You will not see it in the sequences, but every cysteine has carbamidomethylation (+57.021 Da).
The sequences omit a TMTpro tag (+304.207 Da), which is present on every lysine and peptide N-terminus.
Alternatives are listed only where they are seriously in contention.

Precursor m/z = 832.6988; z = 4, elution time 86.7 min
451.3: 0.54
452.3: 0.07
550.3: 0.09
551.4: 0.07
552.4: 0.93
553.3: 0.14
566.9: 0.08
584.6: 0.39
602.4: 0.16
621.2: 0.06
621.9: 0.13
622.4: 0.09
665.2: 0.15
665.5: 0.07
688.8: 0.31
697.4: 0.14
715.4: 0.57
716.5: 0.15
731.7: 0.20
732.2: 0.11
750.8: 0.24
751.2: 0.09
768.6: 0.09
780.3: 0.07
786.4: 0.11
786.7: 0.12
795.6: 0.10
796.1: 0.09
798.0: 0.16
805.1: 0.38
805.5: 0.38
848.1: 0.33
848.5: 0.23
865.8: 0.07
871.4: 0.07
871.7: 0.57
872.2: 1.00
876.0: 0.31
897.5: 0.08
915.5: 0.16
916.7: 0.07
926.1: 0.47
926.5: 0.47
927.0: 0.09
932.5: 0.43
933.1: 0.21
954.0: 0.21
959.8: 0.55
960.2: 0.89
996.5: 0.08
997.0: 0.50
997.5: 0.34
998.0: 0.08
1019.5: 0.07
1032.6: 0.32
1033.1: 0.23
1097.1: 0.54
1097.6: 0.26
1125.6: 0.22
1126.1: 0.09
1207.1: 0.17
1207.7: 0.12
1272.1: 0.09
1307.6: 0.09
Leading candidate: IAESGGAELADKLEAEGYEAYTK
How sure: 0.99
Next best: -
PTMs: only the fixed ones; Calculated monoisotopic mass: 3326.7704 Da; Explained intensity: 37%; Source protein: Iron-sulfur cluster assembly ATPase protein SufC (KY5_1843c, A0A291Q538); Protein positions: 227-249; Protein's organism: Streptomyces formicae; Measured neutral mass: 3326.766 Da; Residues whose order the peaks leave open: I1-E8, L9-K12
Interpreted peaks:
451.3,y(1)
452.3,y(1) M+1
552.4,y(2)
553.3,y(2) M+1
697.4,y(3)-H2O
715.4,y(3)
716.5,y(3) M+1
780.3,y(11)-H2O(2+)
786.7,y(4)
876.0,b(12)(2+)
897.5,y(5)-H2O
915.5,y(5)
916.7,y(5) M+1
932.5,b(13)(2+)
996.5,y(12)-H2O(2+)
997.0,b(14)(2+)
1019.5,b(8)
1032.6,b(15)(2+)
1097.1,b(16)(2+)
1125.6,b(17)(2+)
1207.1,b(18)(2+)
1272.1,b(19)(2+)
1307.6,b(20)(2+)

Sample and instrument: Sample organism: Streptomyces formicae. Sample details: material: whole-cell biomass; medium: SFM agar; time: 5 days growth. Enzyme used for proteolysis: trypsin. Mass spectrometer: Orbitrap Eclipse. Fragmentation method: CID. Fragment tolerance: 0.5 m/z.